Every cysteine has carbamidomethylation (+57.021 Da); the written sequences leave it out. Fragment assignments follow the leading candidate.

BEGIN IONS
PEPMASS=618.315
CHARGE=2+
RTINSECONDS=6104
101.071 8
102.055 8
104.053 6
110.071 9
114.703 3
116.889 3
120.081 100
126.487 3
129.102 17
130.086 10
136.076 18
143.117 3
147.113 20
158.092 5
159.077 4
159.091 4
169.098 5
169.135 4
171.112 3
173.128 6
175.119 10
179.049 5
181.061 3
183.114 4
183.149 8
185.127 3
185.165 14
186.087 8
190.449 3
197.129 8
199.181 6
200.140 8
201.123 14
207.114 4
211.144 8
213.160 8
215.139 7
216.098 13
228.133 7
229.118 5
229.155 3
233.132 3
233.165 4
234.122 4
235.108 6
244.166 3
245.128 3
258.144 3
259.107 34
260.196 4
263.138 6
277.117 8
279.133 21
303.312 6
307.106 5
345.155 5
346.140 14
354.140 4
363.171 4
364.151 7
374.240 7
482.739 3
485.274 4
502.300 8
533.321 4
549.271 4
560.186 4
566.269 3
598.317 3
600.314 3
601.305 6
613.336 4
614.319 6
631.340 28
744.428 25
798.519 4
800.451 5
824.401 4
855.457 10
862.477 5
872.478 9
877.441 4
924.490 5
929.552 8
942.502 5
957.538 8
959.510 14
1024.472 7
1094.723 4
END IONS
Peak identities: 147.113 is y1 +K, 260.196 is y2 +I, 374.240 is y3 +N, 502.300 is y4 +Q, 631.340 is y5 +E, 744.428 is y6 +L, 872.478 is y7 +Q, 959.510 is y8 +S, 277.117 is b2 +[+42.0106]-SF, 364.151 is b3 +S, 129.102 is y1-H2O, 130.086 is y1-NH3, 485.274 is y4-NH3, 613.336 is y5-H2O, 614.319 is y5-NH3, 855.457 is y7-NH3, 942.502 is y8-NH3, 259.107 is b2-H2O, 346.140 is b3-H2O, 102.055 is a1, 200.140 is int(NI-CO), 207.114 is int(FS-CO), 216.098 is int(SQ), 228.133 is int(NI), 235.108 is int(FS), 101.071 is immonium Q, 120.081 is immonium F
Candidates, best first:
1) [+42.0106]-SFSQLEQNIK (confidence 0.99)
Modifications: acetylation on the N-terminus; Theoretical neutral mass: 1234.6194 Da; Intensity explained: 53%; Bond coverage: 8 of 9; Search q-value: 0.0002; Neutral mass: 1234.615 Da

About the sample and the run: The digestion used trypsin. Note that fragmentation was by HCD.